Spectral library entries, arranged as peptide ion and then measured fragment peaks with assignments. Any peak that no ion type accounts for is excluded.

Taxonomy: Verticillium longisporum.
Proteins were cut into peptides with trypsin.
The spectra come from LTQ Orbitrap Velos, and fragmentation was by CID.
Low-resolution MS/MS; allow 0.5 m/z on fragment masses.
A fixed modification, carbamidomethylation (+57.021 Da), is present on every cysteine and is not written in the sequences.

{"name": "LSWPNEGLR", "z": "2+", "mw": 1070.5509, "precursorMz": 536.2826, "mz": [345.36,436.36,474.45,527.15,588.53,685.36,686.50,871.62], "intensity": [2,100,2,21,3,71,15,9], "label": ["y3","y7^2","y4","prec-18^2","y5","y6","y6 13C","y7"]}
Estimated probability: 99%

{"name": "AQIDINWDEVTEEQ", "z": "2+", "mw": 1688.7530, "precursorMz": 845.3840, "mz": [258.31,488.17,506.11,541.43,734.26,1035.53,1036.47,1085.40,1149.36,1184.54,1262.68,1377.32,1543.87], "intensity": [6,6,10,19,6,15,11,9,100,33,9,38,11], "label": ["y2-18","y4-18","y4","b5","y6","y8","y8 13C","b9","y9","b10","y10","y11","b13"]}
Estimated probability: 99%